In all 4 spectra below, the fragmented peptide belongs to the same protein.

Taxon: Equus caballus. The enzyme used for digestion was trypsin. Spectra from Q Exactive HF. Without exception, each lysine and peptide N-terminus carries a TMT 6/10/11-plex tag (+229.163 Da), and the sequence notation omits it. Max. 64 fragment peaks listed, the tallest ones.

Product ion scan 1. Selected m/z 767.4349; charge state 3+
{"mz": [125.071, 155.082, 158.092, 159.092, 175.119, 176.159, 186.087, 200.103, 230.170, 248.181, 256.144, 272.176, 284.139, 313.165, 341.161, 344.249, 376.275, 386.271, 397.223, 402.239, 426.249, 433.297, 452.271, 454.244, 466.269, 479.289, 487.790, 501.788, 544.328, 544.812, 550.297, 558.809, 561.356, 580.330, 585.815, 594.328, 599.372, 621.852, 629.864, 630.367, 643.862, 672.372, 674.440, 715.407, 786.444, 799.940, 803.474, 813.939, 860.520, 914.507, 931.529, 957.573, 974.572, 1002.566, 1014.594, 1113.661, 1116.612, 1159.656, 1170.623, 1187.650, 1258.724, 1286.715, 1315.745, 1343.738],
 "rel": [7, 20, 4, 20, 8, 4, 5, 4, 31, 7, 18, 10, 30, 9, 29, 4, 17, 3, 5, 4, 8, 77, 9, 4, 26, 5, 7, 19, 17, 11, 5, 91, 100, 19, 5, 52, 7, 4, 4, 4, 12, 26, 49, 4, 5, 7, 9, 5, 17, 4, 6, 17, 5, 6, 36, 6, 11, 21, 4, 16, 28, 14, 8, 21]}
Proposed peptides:
1. RQFAAQANAVGPWIQGK (high)
Fragment annotation:
y1: 376.28
y2: 433.30
y3: 561.36
y4: 674.44
y5: 860.52
y6: 957.57
y6²⁺: 479.29
y7: 1014.59
y8: 1113.66
b1: 386.27
b5: 803.47
b5²⁺: 402.24
b6: 931.53
b6²⁺: 466.27
b7: 1002.57
b7²⁺: 501.79
b8: 1116.61
b8²⁺: 558.81
b9: 1187.65
b9²⁺: 594.33
b10: 1286.72
b10²⁺: 643.86
b11: 1343.74
b11²⁺: 672.37
b13²⁺: 813.94
y3-NH3: 544.33
b4-NH3: 715.41
b5-NH3: 786.44
b6-NH3: 914.51
b8-NH3²⁺: 550.30
b9-NH3: 1170.62
b9-NH3²⁺: 585.82
a7: 974.57
a9: 1159.66
a10: 1258.72
a11: 1315.75
GP internal: 155.08
AN-CO internal: 158.09
AN internal: 186.09
AQ internal: 200.10
PW-CO internal: 256.14
PW internal: 284.14
GPW internal: 341.16
PWI internal: 397.22
GPWI internal: 454.24
immonium W: 159.09
intact tag: 230.17

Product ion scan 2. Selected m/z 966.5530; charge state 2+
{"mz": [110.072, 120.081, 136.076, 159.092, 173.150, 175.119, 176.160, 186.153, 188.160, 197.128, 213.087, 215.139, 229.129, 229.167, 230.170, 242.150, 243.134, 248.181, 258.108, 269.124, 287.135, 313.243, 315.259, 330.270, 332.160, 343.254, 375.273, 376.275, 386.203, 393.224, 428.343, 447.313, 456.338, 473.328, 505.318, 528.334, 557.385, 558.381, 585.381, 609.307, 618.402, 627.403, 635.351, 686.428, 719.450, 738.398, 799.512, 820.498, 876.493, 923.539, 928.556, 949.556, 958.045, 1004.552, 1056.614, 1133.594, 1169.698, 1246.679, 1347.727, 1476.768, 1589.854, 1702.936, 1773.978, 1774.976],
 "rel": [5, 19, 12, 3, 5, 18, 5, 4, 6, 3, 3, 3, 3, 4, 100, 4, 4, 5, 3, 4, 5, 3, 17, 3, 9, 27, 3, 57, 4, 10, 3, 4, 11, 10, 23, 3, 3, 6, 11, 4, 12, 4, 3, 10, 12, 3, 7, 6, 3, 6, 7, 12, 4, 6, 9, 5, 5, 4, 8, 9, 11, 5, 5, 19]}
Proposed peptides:
1. LLETIEQLQLEFAR (high)
Fragment annotation:
y1: 175.12
y3: 393.22
y5: 635.35
y7: 876.49
y8: 1004.55
y9: 1133.59
y10: 1246.68
y11: 1347.73
y12: 1476.77
y13: 1589.85
b1: 343.25
b2: 456.34
b3: 585.38
b4: 686.43
b5: 799.51
b6: 928.56
b7: 1056.61
b8: 1169.70
y2-NH3: 229.13
a1: 315.26
a2: 428.34
a3: 557.39
precursor-NH3²⁺: 958.05
immonium F: 120.08
intact tag: 230.17

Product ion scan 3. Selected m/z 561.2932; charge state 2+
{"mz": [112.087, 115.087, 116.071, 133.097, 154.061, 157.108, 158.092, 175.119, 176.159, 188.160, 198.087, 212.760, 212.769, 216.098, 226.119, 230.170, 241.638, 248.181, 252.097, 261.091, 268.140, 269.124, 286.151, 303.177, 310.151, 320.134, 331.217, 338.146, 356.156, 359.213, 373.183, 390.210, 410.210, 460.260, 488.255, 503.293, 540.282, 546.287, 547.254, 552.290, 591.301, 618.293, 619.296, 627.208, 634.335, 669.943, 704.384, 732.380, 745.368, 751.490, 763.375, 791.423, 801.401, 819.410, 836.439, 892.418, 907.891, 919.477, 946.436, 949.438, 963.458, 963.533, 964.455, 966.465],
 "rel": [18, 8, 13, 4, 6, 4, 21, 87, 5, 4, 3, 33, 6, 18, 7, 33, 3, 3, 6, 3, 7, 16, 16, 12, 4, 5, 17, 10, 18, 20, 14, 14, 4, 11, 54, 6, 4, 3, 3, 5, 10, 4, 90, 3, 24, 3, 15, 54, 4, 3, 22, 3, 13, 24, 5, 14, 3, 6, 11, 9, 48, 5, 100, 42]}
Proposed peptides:
1. EEMLSQR (high)
Fragment annotation:
y1: 175.12
y2: 303.18
y3: 390.21
y4: 503.29
y5: 634.34
y6: 763.38
b1: 359.21
b2: 488.26
b3: 619.30
b4: 732.38
b5: 819.41
y1-H2O: 157.11
y1-NH3: 158.09
y2-NH3: 286.15
y3-NH3: 373.18
y6-H2O: 745.37
b5-H2O: 801.40
a1: 331.22
a2: 460.26
a3: 591.30
a4: 704.38
a5: 791.42
precursor-H2O²⁺: 552.29
SQ-H2O internal: 198.09
SQ internal: 216.10
EM internal: 261.09
immonium R-NH3: 112.09
intact tag: 230.17

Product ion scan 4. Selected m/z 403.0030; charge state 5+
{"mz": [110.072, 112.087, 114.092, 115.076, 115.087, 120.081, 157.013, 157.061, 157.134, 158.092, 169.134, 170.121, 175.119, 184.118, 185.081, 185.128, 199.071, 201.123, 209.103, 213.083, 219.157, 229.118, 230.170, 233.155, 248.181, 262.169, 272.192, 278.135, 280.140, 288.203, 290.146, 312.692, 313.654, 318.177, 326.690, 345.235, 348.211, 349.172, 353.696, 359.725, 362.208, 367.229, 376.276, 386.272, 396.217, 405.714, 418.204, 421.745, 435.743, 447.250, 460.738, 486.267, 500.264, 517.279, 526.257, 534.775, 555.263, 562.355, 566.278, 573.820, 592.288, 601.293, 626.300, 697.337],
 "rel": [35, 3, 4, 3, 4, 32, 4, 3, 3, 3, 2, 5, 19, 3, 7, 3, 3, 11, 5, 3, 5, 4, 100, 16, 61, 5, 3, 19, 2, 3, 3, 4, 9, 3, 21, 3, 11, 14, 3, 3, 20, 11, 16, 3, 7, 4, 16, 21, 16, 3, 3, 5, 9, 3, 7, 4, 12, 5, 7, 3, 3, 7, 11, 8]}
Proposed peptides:
1. RHEAFESDLAAHQDR (high)
Fragment annotation:
y1: 175.12
y2: 290.15
y3: 418.20
y4: 555.26
y4²⁺: 278.14
y5: 626.30
y5²⁺: 313.65
y6: 697.34
y6²⁺: 349.17
y7²⁺: 405.71
b1: 386.27
b2²⁺: 262.17
b3²⁺: 326.69
b4²⁺: 362.21
b5²⁺: 435.74
b6²⁺: 500.26
b8²⁺: 601.29
y1-NH3: 158.09
b3-NH3²⁺: 318.18
b4-NH3²⁺: 353.70
b7-H2O²⁺: 534.78
b8-H2O²⁺: 592.29
LA-CO internal: 157.13
LA internal: 185.13
DL-CO internal: 201.12
AH internal: 209.10
DL internal: 229.12
AAH internal: 280.14
immonium H: 110.07
immonium R-NH3: 112.09
immonium F: 120.08
intact tag: 230.17

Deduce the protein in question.
Actinin alpha 3 (ACTN3, E7D103).

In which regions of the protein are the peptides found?
EEMLSQR (429-435), RHEAFESDLAAHQDR (451-465), LLETIEQLQLEFAR (518-531), RQFAAQANAVGPWIQGK (648-664).

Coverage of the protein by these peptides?
The sequence coverage is 53 of 902 residues, equal to 6%.